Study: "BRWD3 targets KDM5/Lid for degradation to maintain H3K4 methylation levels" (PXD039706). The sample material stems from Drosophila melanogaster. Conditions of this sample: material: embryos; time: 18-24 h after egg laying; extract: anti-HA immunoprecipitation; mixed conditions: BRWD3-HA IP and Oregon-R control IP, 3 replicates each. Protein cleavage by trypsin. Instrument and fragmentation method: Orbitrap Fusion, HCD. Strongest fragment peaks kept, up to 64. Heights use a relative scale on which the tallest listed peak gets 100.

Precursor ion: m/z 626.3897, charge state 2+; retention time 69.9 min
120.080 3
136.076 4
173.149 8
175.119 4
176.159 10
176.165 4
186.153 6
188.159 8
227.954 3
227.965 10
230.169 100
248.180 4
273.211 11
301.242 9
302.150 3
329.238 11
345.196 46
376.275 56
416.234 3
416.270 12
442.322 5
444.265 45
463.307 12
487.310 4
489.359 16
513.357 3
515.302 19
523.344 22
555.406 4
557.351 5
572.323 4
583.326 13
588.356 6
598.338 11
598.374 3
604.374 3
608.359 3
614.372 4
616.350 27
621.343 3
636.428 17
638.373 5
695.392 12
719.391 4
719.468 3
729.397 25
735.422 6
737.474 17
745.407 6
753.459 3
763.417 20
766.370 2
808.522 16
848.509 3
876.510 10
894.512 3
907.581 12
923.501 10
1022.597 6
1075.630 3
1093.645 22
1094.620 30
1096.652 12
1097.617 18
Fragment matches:
mz,ion
376.275,y1
489.359,y2
636.428,y3
737.474,y4
907.581,y6
345.196,b1
444.265,b2
515.302,b3
616.350,b4
763.417,b5
719.468,y4-H2O
598.338,b4-H2O
745.407,b5-H2O
416.270,a2
487.310,a3
588.356,a4
735.422,a5
120.080,imm(F)
230.169,tag ion
Shortlist:
  [+229.1629]-DVATFLK[+229.1629]: 99%
Modifications: a TMT 6/10/11-plex tag on the N-terminus and a TMT 6/10/11-plex tag on K7; Formula: C53[13C]8H100N10[15N]2O15; Monoisotopic mass: 1250.7640 Da; Backbone bonds with an ion: 6 of 6; Observed mass: 1250.765 Da